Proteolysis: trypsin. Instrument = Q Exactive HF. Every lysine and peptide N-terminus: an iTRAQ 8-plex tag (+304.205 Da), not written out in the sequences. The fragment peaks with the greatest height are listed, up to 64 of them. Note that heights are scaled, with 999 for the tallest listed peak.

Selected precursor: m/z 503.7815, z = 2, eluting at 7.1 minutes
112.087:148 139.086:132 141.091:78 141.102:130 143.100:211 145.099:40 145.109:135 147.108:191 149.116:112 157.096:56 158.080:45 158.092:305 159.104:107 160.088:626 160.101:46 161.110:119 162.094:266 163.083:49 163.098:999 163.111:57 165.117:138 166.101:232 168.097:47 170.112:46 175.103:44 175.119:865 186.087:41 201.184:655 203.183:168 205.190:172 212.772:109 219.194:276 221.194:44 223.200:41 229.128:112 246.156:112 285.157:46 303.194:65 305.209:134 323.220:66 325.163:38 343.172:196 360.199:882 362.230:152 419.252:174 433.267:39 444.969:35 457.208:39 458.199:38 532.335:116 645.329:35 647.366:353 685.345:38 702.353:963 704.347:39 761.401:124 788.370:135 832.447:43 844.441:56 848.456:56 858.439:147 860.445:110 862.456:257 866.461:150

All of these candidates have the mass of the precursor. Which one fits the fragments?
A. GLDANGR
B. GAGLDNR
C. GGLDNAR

C
A count of matched b and y ions gives 4 for A, 5 for B and 10 for C.

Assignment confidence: very high
Peak assignments:
360.199 → y3+
175.119 → y1+
647.366 → b4+
158.092 → y1-NH3+
343.172 → y3-NH3+
419.252 → b2+
362.230 → b1+
112.087 → Imm-R-NH3
761.401 → b5+
532.335 → b3+
229.128 → y2-NH3+
246.156 → y2+
832.447 → b6+
457.208 → y4-H2O+
458.199 → y4-NH3+
645.329 → y6+